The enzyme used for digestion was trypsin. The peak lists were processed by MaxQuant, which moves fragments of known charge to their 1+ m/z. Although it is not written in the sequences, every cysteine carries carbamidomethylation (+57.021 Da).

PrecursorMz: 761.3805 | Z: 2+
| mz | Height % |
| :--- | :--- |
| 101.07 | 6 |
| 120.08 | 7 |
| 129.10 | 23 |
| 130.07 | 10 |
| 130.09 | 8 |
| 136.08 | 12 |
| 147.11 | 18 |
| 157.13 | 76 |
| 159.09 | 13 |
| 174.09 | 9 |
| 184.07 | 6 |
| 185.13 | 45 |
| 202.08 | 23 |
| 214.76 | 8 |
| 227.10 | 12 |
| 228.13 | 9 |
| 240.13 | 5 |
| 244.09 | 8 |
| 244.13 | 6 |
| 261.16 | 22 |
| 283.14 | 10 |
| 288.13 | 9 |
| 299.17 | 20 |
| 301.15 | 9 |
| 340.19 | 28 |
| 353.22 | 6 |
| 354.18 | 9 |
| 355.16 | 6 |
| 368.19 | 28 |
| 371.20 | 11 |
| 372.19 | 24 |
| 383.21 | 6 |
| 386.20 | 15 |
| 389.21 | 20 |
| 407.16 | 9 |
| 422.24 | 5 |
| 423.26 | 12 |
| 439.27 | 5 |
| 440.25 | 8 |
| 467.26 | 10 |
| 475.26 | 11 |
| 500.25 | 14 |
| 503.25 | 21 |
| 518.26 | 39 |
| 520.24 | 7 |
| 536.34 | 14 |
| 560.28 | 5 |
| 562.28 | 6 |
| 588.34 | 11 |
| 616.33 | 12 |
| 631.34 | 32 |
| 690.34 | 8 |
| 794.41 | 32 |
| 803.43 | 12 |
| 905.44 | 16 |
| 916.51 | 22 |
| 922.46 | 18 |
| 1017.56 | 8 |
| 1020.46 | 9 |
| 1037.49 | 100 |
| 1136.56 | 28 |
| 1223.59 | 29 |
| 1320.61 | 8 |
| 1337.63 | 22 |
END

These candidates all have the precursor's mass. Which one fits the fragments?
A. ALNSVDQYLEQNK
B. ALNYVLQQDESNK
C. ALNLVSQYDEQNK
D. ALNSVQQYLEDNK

Select A (ALNSVDQYLEQNK).

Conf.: very strong
Annotated peaks: [(101.07, "imm Q"), (129.10, "y1-H2O"), (130.09, "y1-NH3"), (136.08, "imm Y"), (147.11, "y1"), (157.13, "a2"), (174.09, "internal NS-CO"), (184.07, "internal NS-H2O"), (185.13, "b2"), (202.08, "internal NS"), (228.13, "internal LN"), (244.09, "internal DQ"), (244.13, "y2-NH3"), (261.16, "y2"), (283.14, "internal NSV-H2O"), (299.17, "b3"), (301.15, "internal NSV"), (368.19, "b4-H2O"), (371.20, "y3-H2O"), (372.19, "y3-NH3"), (386.20, "b4"), (389.21, "y3"), (407.16, "internal DQY"), (467.26, "b5-H2O"), (500.25, "y4-H2O"), (518.26, "y4"), (520.24, "internal DQYL"), (631.34, "y5"), (794.41, "y6"), (905.44, "y7-NH3"), (922.46, "y7"), (1020.46, "y8-NH3"), (1037.49, "y8"), (1136.56, "y9"), (1223.59, "y10"), (1320.61, "y11-NH3"), (1337.63, "y11")]